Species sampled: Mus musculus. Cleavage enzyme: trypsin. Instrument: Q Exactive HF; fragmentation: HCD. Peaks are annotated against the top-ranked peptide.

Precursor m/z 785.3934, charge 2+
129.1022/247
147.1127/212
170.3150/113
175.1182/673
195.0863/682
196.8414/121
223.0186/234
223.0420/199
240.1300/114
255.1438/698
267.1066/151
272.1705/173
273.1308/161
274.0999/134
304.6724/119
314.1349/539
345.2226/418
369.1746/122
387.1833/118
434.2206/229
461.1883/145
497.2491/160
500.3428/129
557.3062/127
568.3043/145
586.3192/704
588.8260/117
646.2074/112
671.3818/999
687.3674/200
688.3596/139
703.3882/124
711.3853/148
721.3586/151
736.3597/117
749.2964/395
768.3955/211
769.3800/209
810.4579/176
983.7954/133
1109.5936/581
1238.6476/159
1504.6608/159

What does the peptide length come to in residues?
It contains 14 residues.

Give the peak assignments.
175.1182 (y1), 497.2491 (y4), 711.3853 (y6), 810.4579 (y7), 1109.5936 (y10), 1238.6476 (y11), 688.3596 (y12^2+), 195.0863 (b2), 461.1883 (b4), 314.1349 (b3-18)

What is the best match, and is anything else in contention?
HGHEGEIVITGQHR (very strong)

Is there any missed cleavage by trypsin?
None were missed.